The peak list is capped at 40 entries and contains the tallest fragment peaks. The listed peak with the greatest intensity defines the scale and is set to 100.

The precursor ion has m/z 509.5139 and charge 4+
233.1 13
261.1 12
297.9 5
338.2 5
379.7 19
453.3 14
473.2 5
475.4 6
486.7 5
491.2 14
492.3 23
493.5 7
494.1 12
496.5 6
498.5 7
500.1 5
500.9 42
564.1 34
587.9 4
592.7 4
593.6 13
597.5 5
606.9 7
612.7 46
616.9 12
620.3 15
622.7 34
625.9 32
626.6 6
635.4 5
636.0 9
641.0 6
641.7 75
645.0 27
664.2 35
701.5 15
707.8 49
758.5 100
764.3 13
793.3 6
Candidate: LSNH[+57.0215]ISSLFREDQIYR
Posterior probability: 50%
Runners-up: [+57.0215]-LSNHISSLFREDQIYR, 20%; something unlisted, 30%
Same sequence; the site is what is uncertain.
Neutral mass: 2034.026 Da
Fragment matches for the leading candidate:
233.1 13 ?
261.1 12 ?
297.9 5 ?
338.2 5 y(2)
379.7 19 ?
453.3 14 ?
473.2 5 ?
475.4 6 ?
486.7 5 ?
491.2 14 b(4)-H2O
492.3 23 b(4)-NH3
493.5 7 b(4)-NH3 M+1
494.1 12 ?
496.5 6 ?
498.5 7 ?
500.1 5 ?
500.9 42 ?
564.1 34 y(8) 2+
587.9 4 ?
592.7 4 ?
593.6 13 ?
597.5 5 ?
606.9 7 b(10) 2+
612.7 46 y(14) 3+
616.9 12 ?
620.3 15 y(9) 2+
622.7 34 ?
625.9 32 ?
626.6 6 ?
635.4 5 ?
636.0 9 ?
641.0 6 ?
641.7 75 y(15) 3+
645.0 27 ?
664.2 35 y(10) 2+
701.5 15 ?
707.8 49 y(11) 2+
758.5 100 ?
764.3 13 y(12) 2+
793.3 6 ?

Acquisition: Sample from Homo sapiens. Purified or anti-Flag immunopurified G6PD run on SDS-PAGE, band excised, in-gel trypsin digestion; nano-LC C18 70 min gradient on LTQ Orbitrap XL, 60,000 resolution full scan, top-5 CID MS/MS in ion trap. Protein digestion was performed with trypsin. For these spectra the fragmentation method was CID. Fragment tolerance: 0.5 m/z.